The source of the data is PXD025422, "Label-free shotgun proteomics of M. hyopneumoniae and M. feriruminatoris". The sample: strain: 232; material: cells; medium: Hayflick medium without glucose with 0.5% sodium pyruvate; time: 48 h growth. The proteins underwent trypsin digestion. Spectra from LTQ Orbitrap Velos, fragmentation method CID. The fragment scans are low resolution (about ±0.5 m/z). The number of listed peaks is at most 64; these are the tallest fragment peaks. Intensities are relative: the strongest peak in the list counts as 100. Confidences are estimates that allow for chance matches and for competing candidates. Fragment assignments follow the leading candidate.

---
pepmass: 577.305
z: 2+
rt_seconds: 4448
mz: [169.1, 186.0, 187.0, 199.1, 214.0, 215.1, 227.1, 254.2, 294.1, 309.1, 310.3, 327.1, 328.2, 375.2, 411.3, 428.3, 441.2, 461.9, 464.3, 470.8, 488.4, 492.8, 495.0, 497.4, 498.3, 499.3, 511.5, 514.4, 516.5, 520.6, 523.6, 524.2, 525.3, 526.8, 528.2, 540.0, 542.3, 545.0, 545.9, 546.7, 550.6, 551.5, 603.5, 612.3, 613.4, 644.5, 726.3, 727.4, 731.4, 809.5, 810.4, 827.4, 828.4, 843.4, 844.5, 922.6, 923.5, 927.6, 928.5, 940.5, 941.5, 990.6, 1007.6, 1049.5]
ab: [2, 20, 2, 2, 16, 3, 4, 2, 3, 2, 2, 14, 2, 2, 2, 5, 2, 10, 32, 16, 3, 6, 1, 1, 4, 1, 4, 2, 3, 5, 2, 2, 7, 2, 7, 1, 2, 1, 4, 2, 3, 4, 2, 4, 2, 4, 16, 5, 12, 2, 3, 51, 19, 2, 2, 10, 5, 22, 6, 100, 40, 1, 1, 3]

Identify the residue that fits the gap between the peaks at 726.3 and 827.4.
The spacing comes out at 101.1. That corresponds to threonine (T), residue mass 101.0.

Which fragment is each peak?
y2 (294.1), y3 (441.2), y4 (498.3), y5 (612.3), y6 (726.3), y7 (827.4), y8 (940.5), y8++ (470.8), b2 (214.0), b3 (327.1), b4 (428.3), b5 (542.3), y7-NH3 (810.4), y8-H2O++ (461.9), b5-NH3 (525.3), a2 (186.0), y4 iso1 (499.3), y5 iso1 (613.4), y6 iso1 (727.4), y7 iso1 (828.4), y8 iso1 (941.5)

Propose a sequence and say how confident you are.
NVLTNNGFFK (confidence 99%)

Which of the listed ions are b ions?
b2, b3, b4 and b5.

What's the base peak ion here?
m/z 940.5: y8, the last 8 residues (LTNNGFFK), charge 1+.

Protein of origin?
PDxFFG protein (mhp165, Q601N7, Mesomycoplasma hyopneumoniae), residues 1827 to 1836.

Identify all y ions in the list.
y2, y3, y4, y5, y6, y7 and y8.